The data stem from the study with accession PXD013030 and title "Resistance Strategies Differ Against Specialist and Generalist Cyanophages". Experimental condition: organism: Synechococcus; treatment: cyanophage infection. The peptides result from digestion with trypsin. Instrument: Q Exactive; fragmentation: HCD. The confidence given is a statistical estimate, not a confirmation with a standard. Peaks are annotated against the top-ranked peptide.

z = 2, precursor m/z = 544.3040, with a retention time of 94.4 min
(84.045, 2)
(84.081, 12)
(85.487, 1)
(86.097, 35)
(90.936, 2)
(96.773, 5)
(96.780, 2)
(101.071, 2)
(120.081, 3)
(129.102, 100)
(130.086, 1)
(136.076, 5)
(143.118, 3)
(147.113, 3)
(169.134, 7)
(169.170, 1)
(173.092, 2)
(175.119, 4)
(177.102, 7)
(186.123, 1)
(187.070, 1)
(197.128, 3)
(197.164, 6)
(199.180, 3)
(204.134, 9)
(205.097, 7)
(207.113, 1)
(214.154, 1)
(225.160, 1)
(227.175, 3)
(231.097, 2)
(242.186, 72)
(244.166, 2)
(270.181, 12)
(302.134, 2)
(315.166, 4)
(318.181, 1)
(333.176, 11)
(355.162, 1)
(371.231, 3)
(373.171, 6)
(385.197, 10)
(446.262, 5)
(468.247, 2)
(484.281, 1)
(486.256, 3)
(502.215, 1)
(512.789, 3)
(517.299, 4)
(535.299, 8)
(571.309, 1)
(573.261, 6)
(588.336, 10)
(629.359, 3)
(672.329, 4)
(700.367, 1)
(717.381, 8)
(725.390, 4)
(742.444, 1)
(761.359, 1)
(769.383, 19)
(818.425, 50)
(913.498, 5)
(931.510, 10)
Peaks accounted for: y1 +K = 147.113, y2 +G = 204.134, y3 +E = 333.176, y4 +I = 446.262, y5 +A = 517.299, y6 +A = 588.336, y7 +E = 717.381, y8 +T = 818.425, y9 +L = 931.510, b2 +(cam)-VL = 270.181, b3 +T = 371.231, b5 +EA = 571.309, y1-NH3 = 130.086, y2-H2O = 186.123, y3-H2O = 315.166, y9-H2O = 913.498, a1 = 129.102, a2 = 242.186, precursor-H2O^2 = 535.299, int EG = 187.070, int TE = 231.097, int TEA = 302.134, int TEAA = 373.171, E-H2O immonium = 84.045, K-NH3 immonium = 84.081, L/I immonium = 86.097
Putative IDs:
1. (cam)-VLTEAAIEGK, 0.90
Calculated mass: 1086.5921 Da
Precursor mass error: +1.2 ppm
Backbone bonds with an ion: 9 of 9